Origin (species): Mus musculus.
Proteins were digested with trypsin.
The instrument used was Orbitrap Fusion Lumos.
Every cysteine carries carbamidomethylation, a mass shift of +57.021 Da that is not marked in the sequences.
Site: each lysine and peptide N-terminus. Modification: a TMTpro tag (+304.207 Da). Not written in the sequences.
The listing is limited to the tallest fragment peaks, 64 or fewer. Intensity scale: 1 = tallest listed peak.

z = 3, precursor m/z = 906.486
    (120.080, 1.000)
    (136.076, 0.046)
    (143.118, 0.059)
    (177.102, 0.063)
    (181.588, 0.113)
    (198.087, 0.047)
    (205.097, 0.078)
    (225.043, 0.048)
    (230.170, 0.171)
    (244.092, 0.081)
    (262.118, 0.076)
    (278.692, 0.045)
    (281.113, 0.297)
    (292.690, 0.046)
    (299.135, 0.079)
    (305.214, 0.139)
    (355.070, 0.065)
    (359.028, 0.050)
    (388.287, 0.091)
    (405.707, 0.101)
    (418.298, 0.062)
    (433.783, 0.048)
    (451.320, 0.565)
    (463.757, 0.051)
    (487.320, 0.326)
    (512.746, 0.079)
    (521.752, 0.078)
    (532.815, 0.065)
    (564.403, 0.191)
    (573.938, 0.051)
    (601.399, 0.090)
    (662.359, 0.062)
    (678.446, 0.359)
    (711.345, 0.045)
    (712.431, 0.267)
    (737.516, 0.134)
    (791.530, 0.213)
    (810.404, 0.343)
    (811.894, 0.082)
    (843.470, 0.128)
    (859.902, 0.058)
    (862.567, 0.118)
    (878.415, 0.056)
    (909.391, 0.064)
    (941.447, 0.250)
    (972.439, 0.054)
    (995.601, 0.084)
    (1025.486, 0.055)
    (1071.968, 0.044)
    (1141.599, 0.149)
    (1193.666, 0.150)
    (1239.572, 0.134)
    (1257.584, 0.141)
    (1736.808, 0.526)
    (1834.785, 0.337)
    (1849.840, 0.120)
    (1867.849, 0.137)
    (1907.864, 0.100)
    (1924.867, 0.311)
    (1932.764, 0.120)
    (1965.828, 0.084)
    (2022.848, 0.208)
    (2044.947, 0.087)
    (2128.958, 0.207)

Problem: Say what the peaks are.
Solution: y1 = 451.320, y3 = 678.446, b4 = 810.404, b2-H3PO4 = 487.320, b4-H3PO4 = 712.431, b5 = 941.447, y4 = 791.530, y2 = 564.403, b8 = 1257.584, tag ion = 305.214, b8-H2O = 1239.572, b5-H3PO4 = 843.470, y5 = 862.567, b1 = 418.298

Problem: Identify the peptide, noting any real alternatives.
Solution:
1. LS(ph)PQMTQSLLENEALNLK [almost certain]

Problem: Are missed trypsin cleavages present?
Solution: Missed cleavages: none.